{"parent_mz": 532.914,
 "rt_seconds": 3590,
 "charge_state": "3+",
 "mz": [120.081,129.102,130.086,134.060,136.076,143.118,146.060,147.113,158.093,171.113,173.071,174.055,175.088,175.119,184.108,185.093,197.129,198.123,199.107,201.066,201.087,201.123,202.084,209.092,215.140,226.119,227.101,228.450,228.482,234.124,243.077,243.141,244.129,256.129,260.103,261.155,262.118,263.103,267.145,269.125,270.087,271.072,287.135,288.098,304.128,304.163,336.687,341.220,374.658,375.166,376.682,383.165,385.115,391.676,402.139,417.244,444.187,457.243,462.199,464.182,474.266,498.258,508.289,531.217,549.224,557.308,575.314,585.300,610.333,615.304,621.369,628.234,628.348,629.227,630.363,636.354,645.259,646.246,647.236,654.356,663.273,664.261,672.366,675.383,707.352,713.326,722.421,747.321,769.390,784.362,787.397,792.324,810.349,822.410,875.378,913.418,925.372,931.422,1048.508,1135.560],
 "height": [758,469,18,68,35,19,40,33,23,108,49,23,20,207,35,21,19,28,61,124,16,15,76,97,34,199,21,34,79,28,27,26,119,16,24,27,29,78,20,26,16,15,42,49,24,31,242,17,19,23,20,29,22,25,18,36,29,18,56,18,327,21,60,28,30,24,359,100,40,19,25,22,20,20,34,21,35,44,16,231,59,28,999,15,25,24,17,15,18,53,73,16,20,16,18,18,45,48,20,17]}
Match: DKW(+31.99)SNFDPTGLER 90%
Modified residues: dioxidation on W3 | Calculated monoisotopic mass: 1595.7216 Da | Bond coverage: 11 of 12 | Measured neutral mass: 1595.720 Da | Order taken from the database: D1-K2
Fragment annotation:
- y1, 175.119
- y2, 304.163
- y3, 417.244
- y4, 474.266
- y5, 575.314
- y6, 672.366
- y6++, 336.687
- y7, 787.397
- y9, 1048.508
- b2, 244.129
- b3, 462.199
- b4, 549.224
- b5, 663.273
- b6, 810.349
- b7, 925.372
- y1-NH3, 158.093
- y2-NH3, 287.135
- y4-NH3, 457.243
- y5-H2O, 557.308
- y6-H2O, 654.356
- y7-H2O, 769.390
- b2-H2O, 226.119
- b2-NH3, 227.101
- b3-H2O, 444.187
- b4-H2O, 531.217
- b5-H2O, 645.259
- b5-NH3, 646.246
- b6-H2O, 792.324
- internal GL-CO, 143.118
- internal GL, 171.113
- internal PT, 199.107
- internal SN, 202.084
- internal NF-CO, 234.124
- internal PTG, 256.129
- internal NF, 262.118
- internal FD, 263.103
- internal SNFD, 464.182
- internal PTGLE, 498.258
- imm. F, 120.081

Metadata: Organism(s): Homo sapiens. Experimental condition: strain: HEK-293T; material: nuclear extract; extract: mNeonGreen-Trap immunoprecipitation. Proteins were cut into peptides with trypsin. These are HCD spectra acquired on Orbitrap Exploris 480.